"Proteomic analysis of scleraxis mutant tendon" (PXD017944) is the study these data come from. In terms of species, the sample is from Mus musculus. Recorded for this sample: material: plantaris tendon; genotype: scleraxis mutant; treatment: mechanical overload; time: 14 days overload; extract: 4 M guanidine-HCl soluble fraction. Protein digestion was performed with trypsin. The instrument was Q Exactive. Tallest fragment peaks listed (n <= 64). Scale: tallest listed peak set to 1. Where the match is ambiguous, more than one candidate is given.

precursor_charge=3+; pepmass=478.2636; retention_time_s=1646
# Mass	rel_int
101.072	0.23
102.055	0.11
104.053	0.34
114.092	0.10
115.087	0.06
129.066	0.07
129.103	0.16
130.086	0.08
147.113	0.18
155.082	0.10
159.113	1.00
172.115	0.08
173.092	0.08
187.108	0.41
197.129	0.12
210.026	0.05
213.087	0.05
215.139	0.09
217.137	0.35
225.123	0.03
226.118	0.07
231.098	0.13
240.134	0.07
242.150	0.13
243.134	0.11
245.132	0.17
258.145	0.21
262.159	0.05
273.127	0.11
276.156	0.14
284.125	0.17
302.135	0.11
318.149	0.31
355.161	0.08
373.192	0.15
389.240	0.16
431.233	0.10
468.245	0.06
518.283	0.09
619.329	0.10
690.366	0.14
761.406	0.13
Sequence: SVMLQIAATELEK (near certain, 99%)
PTMs: none; Elemental formula: C62H109N15O21S; Calculated monoisotopic mass: 1431.7643 Da; Precursor mass error: +3.2 ppm; Bonds covered: 10 of 12; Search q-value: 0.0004; Protein: Troponin I, fast skeletal muscle (Tnni2, P13412); Protein positions: 20-32
Fragment assignments: 101.072 (immonium Q), 102.055 (immonium E), 104.053 (immonium M), 129.103 (y1-H2O), 130.086 (y1-NH3), 147.113 (y1), 155.082 (int. AT-H2O), 159.113 (a2), 173.092 (int. AT), 187.108 (b2), 213.087 (int. TE-H2O), 215.139 (int. EL-CO), 217.137 (int. ML-CO), 225.123 (int. EL-H2O), 231.098 (int. TE), 242.150 (int. LQ), 243.134 (int. EL), 245.132 (int. ML), 258.145 (y2-H2O), 276.156 (y2), 284.125 (int. ATE-H2O), 302.135 (int. ATE), 318.149 (b3), 373.192 (int. MLQ), 389.240 (y3), 431.233 (b4), 518.283 (y4), 619.329 (y5), 690.366 (y6), 761.406 (y7)